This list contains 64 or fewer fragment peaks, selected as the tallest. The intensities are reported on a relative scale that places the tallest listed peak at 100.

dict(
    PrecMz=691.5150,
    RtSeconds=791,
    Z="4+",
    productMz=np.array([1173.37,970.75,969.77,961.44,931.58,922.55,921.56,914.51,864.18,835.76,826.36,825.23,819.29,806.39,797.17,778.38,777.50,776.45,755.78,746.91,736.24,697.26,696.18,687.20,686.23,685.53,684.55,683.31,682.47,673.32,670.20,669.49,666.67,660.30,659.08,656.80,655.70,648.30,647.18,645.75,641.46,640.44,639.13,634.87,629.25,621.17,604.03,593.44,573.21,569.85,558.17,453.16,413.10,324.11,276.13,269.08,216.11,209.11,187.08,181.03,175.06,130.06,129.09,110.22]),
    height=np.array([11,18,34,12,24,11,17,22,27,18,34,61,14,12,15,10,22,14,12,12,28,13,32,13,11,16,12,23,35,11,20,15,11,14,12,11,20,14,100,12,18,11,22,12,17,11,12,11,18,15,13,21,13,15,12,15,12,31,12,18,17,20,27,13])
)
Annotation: 647.18 = y16^3, 825.23 = b7, 826.36 = b7+i, 969.77 = y16^2, 696.18 = b6, 736.24 = y5, 639.13 = b5, 453.16 = b4, 655.70 = y10^2, 835.76 = y13^2, 573.21 = y4, 921.56 = y15^2, 175.06 = y1, 324.11 = b3, 569.85 = y8^2, 687.20 = parent-H2O^4, 697.26 = b6+i, 413.10 = y3 or b7^2, 755.78 = y12^2 or b14^2, 276.13 = y2, 746.91 = b14-H2O^2 or y12-H2O^2, 621.17 = b5-H2O
Call: HGEEWGEPGNC[+57.0215]EAGDNC[+57.0215]QYC[+57.0215]HTR
How sure: secure, 99%
Other candidates: -
PTMs: carbamidomethylation on C11, carbamidomethylation on C17 and carbamidomethylation on C20
Chemical formula: C110H155N37O42S3
Monoisotopic mass: 2762.0292 Da
Precursor error: +0.6 ppm
Intensity explained: 45%
Neutral mass: 2762.031 Da
Residues whose order the peaks leave open: H1-E3, G9-N10, C11-A13, G14-D15, N16-Q18, C20-H21

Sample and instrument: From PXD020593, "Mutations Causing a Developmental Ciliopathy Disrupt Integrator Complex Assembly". The study covers Drosophila melanogaster and Homo sapiens. Conditions of this sample: strain: S2. The enzyme used for digestion was trypsin. The peptides were measured on Orbitrap Fusion. Fragment tolerance: 0.5 m/z.